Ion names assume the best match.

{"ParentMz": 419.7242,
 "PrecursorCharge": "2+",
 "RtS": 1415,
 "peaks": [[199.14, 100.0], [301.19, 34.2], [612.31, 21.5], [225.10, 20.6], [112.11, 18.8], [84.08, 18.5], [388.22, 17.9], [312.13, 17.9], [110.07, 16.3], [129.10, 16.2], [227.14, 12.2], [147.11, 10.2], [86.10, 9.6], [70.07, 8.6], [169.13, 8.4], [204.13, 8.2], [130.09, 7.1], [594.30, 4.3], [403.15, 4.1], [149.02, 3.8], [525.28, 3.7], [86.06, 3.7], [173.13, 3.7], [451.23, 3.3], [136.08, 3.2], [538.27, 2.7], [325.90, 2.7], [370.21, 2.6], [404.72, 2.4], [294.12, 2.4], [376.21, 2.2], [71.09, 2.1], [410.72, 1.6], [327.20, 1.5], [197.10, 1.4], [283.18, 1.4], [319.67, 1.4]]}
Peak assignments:
m/z 199.14: a2
m/z 301.19: y3
m/z 612.31: y6
m/z 225.10: int SH
m/z 84.08: immonium K-NH3
m/z 388.22: y4
m/z 312.13: int SHS
m/z 110.07: immonium H
m/z 129.10: y1-H2O
m/z 227.14: b2
m/z 147.11: y1
m/z 86.10: immonium L/I
m/z 70.07: immonium P
m/z 204.13: y2
m/z 130.09: y1-NH3
m/z 594.30: y6-H2O
m/z 525.28: y5
m/z 86.06: a1
m/z 451.23: b4
m/z 538.27: b5
m/z 370.21: y4-H2O
m/z 294.12: int SHS-H2O
m/z 410.72: parent-H2O²⁺
m/z 197.10: int SH-CO
m/z 283.18: y3-H2O
Proposed sequence: [+26.0157]-SLSHSPGK, probability 65%
Neutral mass: 837.434 Da

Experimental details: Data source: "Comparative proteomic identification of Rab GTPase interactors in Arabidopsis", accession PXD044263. The sample was sourced from Arabidopsis thaliana. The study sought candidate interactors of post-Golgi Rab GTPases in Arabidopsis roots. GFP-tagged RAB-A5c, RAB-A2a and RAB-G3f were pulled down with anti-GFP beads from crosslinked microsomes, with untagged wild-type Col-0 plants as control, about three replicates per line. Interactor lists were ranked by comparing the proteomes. Peptides were generated by digestion with trypsin. Measured on Q Exactive.